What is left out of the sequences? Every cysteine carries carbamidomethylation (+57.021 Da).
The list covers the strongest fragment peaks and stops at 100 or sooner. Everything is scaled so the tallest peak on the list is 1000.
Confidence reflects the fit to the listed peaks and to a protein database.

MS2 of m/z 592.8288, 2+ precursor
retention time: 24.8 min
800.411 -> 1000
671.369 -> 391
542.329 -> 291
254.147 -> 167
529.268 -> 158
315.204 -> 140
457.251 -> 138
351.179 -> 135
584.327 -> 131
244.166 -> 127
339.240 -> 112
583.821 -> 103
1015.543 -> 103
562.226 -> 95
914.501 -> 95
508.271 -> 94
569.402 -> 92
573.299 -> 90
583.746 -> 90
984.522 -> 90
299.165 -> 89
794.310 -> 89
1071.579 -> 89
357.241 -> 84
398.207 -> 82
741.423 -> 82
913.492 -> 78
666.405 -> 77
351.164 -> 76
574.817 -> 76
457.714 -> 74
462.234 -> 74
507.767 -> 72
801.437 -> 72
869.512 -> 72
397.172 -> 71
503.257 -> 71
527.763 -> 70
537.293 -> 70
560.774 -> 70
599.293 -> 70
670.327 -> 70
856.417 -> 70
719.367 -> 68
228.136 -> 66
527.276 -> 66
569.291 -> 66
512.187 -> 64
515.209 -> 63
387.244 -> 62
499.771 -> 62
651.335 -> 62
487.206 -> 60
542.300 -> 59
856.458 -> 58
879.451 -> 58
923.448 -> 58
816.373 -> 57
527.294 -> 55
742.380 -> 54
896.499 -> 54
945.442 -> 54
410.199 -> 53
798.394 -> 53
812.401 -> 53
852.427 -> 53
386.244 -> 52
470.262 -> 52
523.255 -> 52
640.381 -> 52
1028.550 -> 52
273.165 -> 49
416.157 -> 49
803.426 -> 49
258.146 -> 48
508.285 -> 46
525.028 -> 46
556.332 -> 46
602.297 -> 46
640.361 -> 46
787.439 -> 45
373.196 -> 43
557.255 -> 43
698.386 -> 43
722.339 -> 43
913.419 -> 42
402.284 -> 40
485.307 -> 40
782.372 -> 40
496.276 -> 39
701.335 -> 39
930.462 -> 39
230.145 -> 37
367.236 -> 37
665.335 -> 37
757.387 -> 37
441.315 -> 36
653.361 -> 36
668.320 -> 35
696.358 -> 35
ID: IGTIEEGVAAPK (confidence 0.99)
PTMs: none; Chemical formula: C52H89N13O18; Theoretical neutral mass: 1183.6449 Da; Precursor error: -1.5 ppm; Bond coverage: 10 of 11; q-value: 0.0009; Protein match: Transcription termination/antitermination protein NusG (nusG, A0A0H3CCY8); Position in protein: 115-126; Protein's organism: Caulobacter vibrioides; Observed mass: 1183.643 Da; Termini: one end was not made by the enzyme
Explained peaks:
y(2) 244.166
y(3) 315.204
y(4) 386.244
y(5) 485.307
y(6) 542.329
y(7) 671.369
y(8) 800.411
y(9) 913.492
y(9)++ 457.251
y(10)++ 507.767
y(11) 1071.579
y(7)-H2O 653.361
y(11)-H2O++ 527.276
b(3)-H2O 254.147
b(4)-H2O 367.236
b(5)-H2O 496.276
p-H2O++ 583.821
p-NH3++ 584.327

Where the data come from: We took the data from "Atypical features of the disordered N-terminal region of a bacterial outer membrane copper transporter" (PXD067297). Species sampled: Caulobacter vibrioides NA1000. Experimental condition: strain: NA1000; medium: PYE. The digesting enzyme was trypsin. MS instrument: timsTOF Pro.